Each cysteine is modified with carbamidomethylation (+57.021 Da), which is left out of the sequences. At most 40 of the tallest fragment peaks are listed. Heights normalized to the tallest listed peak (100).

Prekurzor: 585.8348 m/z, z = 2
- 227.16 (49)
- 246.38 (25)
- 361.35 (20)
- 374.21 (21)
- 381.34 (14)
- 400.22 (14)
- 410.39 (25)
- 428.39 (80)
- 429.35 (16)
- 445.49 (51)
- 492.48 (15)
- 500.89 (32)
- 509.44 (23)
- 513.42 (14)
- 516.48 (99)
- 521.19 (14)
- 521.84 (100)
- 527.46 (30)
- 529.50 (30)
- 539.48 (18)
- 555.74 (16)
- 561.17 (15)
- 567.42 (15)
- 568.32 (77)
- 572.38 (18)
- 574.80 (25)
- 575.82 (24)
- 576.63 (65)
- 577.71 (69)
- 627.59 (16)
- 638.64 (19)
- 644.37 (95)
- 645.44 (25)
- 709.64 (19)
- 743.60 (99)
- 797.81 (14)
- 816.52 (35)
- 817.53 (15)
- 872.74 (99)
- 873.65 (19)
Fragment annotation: y2 +AR 246.38; y3 +Q 374.21; y4 +A 445.49; y5 +A 516.48; y6 +Q 644.37; y7 +V 743.60; y8 +E 872.74; y9++ +K 500.89; y10++ +G 529.50; b4 428.39; b5 +V 527.46; b8 +QAA 797.81; b4-H2O 410.39; b5-H2O 509.44; b6-NH3 638.64; b7-NH3 709.64; a6 or y6-NH3 627.59; precursor-H2O++ 576.63; b4 iso1 429.35; y6 iso1 645.44; y8 iso1 873.65
Best candidate: LGKEVQAAQAR
Confidence: 99%
Modifications: none
Calculated mass: 1169.6517 Da
Error: +2.9 ppm
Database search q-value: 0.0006
Species: Mus musculus
Observed mass: 1169.655 Da
Residues the ladder does not order: A10-R11

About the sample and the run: Origin (species): Mus musculus. The protease here was trypsin. Which instrument and fragmentation? LTQ Orbitrap Elite and CID. Fragment m/z values are accurate only to about 0.5.